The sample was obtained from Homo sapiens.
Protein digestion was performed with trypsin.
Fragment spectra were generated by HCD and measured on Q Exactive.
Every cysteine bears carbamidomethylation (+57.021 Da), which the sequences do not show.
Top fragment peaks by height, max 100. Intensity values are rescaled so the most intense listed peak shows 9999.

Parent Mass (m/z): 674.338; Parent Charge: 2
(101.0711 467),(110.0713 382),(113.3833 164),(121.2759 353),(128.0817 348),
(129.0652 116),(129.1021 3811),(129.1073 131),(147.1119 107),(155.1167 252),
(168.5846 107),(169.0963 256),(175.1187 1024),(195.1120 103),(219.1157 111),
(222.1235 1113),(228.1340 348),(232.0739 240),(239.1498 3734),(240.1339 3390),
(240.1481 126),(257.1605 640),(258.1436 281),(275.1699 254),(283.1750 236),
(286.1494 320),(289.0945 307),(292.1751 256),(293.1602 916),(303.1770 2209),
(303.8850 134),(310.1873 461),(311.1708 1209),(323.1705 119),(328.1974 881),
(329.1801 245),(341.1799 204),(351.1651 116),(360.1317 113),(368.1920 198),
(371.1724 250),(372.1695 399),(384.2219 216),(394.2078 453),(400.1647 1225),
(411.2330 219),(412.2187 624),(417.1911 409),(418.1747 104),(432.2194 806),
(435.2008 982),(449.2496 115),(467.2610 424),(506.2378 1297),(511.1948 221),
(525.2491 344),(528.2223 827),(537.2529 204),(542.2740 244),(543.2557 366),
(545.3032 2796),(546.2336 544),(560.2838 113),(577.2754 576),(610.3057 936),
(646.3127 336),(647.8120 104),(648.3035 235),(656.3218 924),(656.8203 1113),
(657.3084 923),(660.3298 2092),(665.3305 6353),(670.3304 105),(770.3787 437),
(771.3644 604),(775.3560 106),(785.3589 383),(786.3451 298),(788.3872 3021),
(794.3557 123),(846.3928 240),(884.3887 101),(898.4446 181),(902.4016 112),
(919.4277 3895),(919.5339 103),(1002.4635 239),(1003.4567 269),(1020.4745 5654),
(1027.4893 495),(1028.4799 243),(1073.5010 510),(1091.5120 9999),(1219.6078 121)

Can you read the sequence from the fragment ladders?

Taking the precursor at m/z 674.338 with its charge of 2+, we get a neutral mass of 1346.661 Da.

Starting from water plus a proton (19.018), the y series reads from the C-terminus:
y1 175.1187: +156.1009 = R
y2 303.1770: +128.0583 = Q
y3 432.2194: +129.0424 = E
y4 545.3032: +113.0838 = L/I
y5 660.3298: +115.0266 = D
y6 788.3872: +128.0574 = Q
y7 919.4277: +131.0405 = M
y8 1020.4745: +101.0468 = T
y9 1091.5120: +71.0375 = A
y10 1219.6078: +128.0958 = K
From the last y ion to the intact peptide (MH+): 128.06 = Q

The b ladder begins at 1.007 (a proton) and is read from the N-terminus:
b2 257.1605: +256.1532 = a mass that would fit K + Q
b3 328.1974: +71.0369 = A
b5 560.2838: +232.0864 = a mass that would fit M + T

QKATMQDLEQR matches; calculated mass 1346.661 Da. The mass differences alone cannot distinguish L from I.

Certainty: 99%
Ion assignments: 1091.5120 (y9); 665.3305 (precursor-H2O++); 1020.4745 (y8); 919.4277 (y7); 239.1498 (b2-H2O); 240.1339 (b2-NH3); 788.3872 (y6); 545.3032 (y4); 303.1770 (y2); 660.3298 (y5); 311.1708 (b3-NH3); 175.1187 (y1); 610.3057 (y10++); 328.1974 (b3); 432.2194 (y3); 257.1605 (b2); 412.2187 (b4-NH3); 771.3644 (y6-NH3); 1073.5010 (y9-H2O); 1027.4893 (b9-H2O); 101.0711 (a1); 310.1873 (b3-H2O); 770.3787 (y6-H2O); 785.3589 (b7-H2O); 543.2557 (b5-NH3); 286.1494 (y2-NH3); 786.3451 (b7-NH3); 1003.4567 (y8-NH3); 542.2740 (b5-H2O); 1002.4635 (y8-H2O); 411.2330 (b4-H2O); 537.2529 (y9-H2O++); 898.4446 (b8-H2O); 1219.6078 (y10); 560.2838 (b5); 902.4016 (y7-NH3); 670.3304 (b6-H2O)